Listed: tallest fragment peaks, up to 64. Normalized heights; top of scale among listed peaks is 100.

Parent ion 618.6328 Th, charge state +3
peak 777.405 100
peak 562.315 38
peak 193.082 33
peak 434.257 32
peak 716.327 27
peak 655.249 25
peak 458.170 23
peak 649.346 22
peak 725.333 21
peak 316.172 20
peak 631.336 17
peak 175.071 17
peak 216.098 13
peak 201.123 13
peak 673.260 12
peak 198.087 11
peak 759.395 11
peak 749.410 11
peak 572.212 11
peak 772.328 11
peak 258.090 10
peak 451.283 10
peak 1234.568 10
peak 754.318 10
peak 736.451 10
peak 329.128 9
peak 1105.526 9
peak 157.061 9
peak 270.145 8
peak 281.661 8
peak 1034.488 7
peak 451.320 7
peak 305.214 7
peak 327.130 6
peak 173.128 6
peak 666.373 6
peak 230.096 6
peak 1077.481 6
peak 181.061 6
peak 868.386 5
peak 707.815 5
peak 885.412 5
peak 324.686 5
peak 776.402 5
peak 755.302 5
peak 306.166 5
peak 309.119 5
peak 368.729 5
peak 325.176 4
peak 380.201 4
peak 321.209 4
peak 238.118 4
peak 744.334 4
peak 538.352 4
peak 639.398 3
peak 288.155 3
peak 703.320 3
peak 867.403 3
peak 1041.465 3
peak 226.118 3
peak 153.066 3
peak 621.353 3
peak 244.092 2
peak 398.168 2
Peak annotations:
internal TV-CO	173.128
y2-H2O	175.071
y2	193.082
internal QS-H2O	198.087
internal TV	201.123
internal QS	216.098
internal QP	226.118
internal PC(+57.02)-CO	230.096
internal EN	244.092
internal PC(+57.02)	258.090
y3-H2O	288.155
intact tag	305.214
y3	306.166
internal PC(+57.02)A	329.128
b1	434.257
internal PC(+57.02)AE	458.170
b2	562.315
internal PC(+57.02)AEN	572.212
a3	621.353
b3-H2O	631.336
b3	649.346
internal PC(+57.02)AENT	673.260
a4	749.410
b4-H2O	759.395
b4	777.405
b6	1034.488
y10	1077.481
b7	1105.526
b8	1234.568
Proposed sequence: (+304.21)-EQSQPC(+57.02)AENTVLSS
Reliability: firm
Elemental formula: C69[13C]7H125N19[15N]2O30S
Error: -1.7 ppm
Share of listed intensity explained: 63%
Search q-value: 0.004

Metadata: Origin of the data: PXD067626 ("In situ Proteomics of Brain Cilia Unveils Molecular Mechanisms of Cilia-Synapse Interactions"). The sample under study is from Mus musculus. Experimental condition: extract: streptavidin-enriched biotinylated proteins; fraction: fraction 1. The protease used was trypsin. The experiment used HCD for fragmentation.